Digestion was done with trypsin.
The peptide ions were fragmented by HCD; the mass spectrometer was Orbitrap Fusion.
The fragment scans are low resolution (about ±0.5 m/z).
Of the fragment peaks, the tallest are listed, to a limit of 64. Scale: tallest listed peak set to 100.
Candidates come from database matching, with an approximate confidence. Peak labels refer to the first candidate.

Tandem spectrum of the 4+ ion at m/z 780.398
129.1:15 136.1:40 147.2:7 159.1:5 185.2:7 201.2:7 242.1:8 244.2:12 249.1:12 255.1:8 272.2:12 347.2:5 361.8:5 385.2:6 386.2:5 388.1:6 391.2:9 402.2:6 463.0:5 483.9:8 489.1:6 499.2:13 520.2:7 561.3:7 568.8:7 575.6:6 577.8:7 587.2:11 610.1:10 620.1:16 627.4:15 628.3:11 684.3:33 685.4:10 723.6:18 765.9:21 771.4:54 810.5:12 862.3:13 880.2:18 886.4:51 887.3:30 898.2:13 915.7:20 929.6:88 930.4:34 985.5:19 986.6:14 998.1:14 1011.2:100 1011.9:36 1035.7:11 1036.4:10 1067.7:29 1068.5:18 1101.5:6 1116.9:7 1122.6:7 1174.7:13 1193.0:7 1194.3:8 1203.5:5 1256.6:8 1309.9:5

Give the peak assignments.
136.1 is immonium Y; 255.1 is y2-NH3; 272.2 is y2; 385.2 is y3; 499.2 is y4; 587.2 is b15+++; 620.1 is b16+++; 627.4 is y6; 684.3 is y7; 685.4 is y7 M+1; 771.4 is y8; 880.2 is b15++; 886.4 is y9; 887.3 is y9 M+1; 929.6 is b16++; 985.5 is y10; 986.6 is y10 M+1; 1011.2 is b17++; 1067.7 is b18++; 1116.9 is b19++; 1174.7 is b20++; 1193.0 is y22++

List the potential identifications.
HLRAQEIAM(ox)QNHLPCVYLVDSGGANLPR (prob. 0.98)